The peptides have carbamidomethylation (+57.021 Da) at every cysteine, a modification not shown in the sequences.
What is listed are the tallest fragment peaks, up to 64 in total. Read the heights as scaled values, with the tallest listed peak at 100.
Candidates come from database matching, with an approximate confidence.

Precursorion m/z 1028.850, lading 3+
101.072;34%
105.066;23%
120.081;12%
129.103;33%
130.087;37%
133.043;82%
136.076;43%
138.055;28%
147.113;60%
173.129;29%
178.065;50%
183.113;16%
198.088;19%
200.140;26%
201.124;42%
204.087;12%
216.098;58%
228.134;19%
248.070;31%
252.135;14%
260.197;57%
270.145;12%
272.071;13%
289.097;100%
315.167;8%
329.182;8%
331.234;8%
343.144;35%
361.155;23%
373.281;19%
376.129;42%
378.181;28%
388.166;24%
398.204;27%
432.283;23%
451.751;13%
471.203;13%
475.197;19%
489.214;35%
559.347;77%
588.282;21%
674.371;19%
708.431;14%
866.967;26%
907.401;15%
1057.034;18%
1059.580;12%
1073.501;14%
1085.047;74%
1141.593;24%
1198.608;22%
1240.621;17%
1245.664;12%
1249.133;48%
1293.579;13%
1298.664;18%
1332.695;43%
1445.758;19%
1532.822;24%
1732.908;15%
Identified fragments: 147.113 -> y1 | 260.197 -> y2 | 373.281 -> y3 | 559.347 -> y5 | 674.371 -> y6 | 1059.580 -> y9 | 1245.664 -> y10 | 1332.695 -> y11 | 1532.822 -> y13 | 866.967 -> y15^2 | 1085.047 -> y19^2 | 1141.593 -> y20^2 | 1198.608 -> y21^2 | 1249.133 -> y22^2 | 1298.664 -> y23^2 | 201.124 -> b2 | 361.155 -> b3 | 489.214 -> b4 | 588.282 -> b5 | 129.103 -> y1-18 | 130.087 -> y1-17 | 1240.621 -> y22-17^2 | 183.113 -> b2-18 | 343.144 -> b3-18 | 471.203 -> b4-18 | 173.129 -> a2 | 198.088 -> int. TN-18 | 200.140 -> int. QV-28 | 216.098 -> int. TN | 228.134 -> int. QV | 248.070 -> int. SC | 289.097 -> int. CQ | 315.167 -> int. VTN | 329.182 -> int. QVT | 376.129 -> int. SCQ | 388.166 -> int. CQV | 475.197 -> int. SCQV | 101.072 -> Q immonium | 133.043 -> C(cam) immonium | 136.076 -> Y immonium
Likeliest peptide: LSCQVTNLGTYDSLSISWTRQN(deam)GEILK 98%
Bond coverage: 17 of 26 | From protein: Ig mu chain C region (IGHM, A0A3Q2H908) | Position in protein: 369-395 | Taxon: Equus caballus

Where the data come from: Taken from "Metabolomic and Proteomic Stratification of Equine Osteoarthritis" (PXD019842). Biological source: Equus caballus. Proteins were cut into peptides with trypsin. Spectra were acquired on Q Exactive.